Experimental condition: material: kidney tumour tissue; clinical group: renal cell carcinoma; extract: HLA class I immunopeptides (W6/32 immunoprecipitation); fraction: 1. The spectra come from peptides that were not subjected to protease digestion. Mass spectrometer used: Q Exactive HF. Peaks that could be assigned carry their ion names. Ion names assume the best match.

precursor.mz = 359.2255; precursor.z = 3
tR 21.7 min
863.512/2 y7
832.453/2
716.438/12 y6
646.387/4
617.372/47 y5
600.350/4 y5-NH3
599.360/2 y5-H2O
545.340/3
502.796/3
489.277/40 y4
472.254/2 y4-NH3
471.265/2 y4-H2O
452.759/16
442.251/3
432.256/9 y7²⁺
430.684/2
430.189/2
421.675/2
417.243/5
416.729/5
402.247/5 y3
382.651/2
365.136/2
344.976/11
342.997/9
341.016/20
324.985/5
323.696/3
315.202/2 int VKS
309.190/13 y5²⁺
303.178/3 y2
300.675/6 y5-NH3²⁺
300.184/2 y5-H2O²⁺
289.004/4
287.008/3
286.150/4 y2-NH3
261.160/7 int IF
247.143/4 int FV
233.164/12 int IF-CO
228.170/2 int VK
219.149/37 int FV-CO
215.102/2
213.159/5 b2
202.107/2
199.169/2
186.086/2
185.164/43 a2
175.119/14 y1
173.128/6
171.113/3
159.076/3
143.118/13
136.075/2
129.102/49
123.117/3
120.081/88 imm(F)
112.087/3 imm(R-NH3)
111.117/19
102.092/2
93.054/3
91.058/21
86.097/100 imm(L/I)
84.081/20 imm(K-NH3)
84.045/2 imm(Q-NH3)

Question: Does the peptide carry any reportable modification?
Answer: None.

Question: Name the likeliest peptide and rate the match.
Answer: VIFVKSVQR
ID confidence: confident